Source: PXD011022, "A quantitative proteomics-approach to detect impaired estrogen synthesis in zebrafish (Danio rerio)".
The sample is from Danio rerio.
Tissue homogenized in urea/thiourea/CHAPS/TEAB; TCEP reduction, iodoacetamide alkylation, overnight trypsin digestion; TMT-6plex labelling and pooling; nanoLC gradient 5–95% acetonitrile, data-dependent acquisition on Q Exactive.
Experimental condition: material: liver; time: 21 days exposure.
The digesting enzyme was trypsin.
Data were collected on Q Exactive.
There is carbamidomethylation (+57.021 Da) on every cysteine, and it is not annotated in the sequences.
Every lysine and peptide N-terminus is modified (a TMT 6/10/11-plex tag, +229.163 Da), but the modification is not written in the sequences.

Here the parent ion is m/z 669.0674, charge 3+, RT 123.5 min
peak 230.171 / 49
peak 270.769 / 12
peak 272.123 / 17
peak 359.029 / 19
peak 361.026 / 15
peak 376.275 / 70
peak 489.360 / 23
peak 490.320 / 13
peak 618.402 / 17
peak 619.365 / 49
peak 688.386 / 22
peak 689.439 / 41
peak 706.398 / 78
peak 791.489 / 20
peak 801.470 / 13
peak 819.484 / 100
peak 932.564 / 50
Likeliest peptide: FIESLIVGDIAELK (firm)
PTMs: only the fixed ones | Chemical formula: C88[13C]8H159N17[15N]2O26 | Mass error: -5.4 ppm | Bonds covered: 9 of 13 | Source protein: Aminomethyltransferase (amt, Q5XJA4) | Residues: 104-117 | Species: Danio rerio | Observed mass: 2004.180 Da | Stretches of unproven order: F1-I2, V7-I10
Fragment annotation: 819.484 b5, 706.398 b4, 376.275 y1, 932.564 b6, 619.365 b3, 230.171 whole tag, 689.439 y4, 489.360 y2, 688.386 b4-H2O, 791.489 a5, 618.402 y3, 272.123 int(VGD), 801.470 b5-H2O, 490.320 b2